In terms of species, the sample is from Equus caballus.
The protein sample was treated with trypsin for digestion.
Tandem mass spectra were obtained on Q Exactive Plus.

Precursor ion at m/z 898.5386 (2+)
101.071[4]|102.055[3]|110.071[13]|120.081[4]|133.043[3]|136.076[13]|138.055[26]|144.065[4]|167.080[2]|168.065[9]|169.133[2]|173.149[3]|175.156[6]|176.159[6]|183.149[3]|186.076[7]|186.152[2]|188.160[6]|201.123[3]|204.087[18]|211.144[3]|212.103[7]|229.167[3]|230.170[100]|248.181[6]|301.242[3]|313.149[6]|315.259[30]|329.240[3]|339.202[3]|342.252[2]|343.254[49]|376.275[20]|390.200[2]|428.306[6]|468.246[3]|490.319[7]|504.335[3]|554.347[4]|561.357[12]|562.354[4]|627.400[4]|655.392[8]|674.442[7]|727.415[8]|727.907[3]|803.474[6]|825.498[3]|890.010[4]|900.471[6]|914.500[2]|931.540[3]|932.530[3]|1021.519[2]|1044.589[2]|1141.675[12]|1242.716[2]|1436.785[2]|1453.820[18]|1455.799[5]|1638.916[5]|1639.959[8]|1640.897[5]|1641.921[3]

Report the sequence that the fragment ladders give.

Since the precursor at m/z 898.5386 has charge 2+, its neutral mass is 1795.063 Da.

y ladder, read from the C-terminal end, beginning with water plus a proton (19.018):
y1 376.275: +357.257 = K(+229.16)
y2 504.335: +128.060 = Q
y3 561.357: +57.022 = G
y4 674.442: +113.085 = L/I
y5 803.474: +129.032 = E
y6 931.540: +128.066 = Q
y8 1141.675: +210.135 = perhaps L/I + P (order unknown)
y9 1242.716: +101.041 = T
y11 1453.820: +211.104 = perhaps N + P (order unknown)
How far from the last y ion to MH+? 342.25 = L/I with the terminal +229.16

b series, N-terminal residue first, counted from a proton (1.007):
b1 343.254: +342.247 = L/I with the terminal +229.16
b3 554.347: +211.093 = perhaps N + P (order unknown)
b4 655.392: +101.045 = T

These singly charged ions give only part of the sequence: [+229.1629]-L<gap 211.093>T<gap 210.135>QELGQK[+229.1629]. Any L could be I.

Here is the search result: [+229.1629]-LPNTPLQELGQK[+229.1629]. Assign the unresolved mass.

211.093 Da is PN, whose residues add up to 211.096.
210.135 Da is PL, whose residues add up to 210.137.
Whole peptide: calculated 1795.061 Da, measured 1795.063.

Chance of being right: 99%
Fragment assignments: Q immonium at 101.071, E immonium at 102.055, tag ion at 230.170, internal-PNT at 313.149, a1 at 315.259, internal-PLQ at 339.202, b1 at 343.254, y1 at 376.275, internal-PLQE at 468.246, y2 at 504.335, b3 at 554.347, y3 at 561.357, a4 at 627.400, b4 at 655.392, y4 at 674.442, y11^2 at 727.415, y5 at 803.474, precursor-NH3^2 at 890.010, y6-NH3 at 914.500, y6 at 931.540, y8 at 1141.675, y9 at 1242.716, y11-NH3 at 1436.785, y11 at 1453.820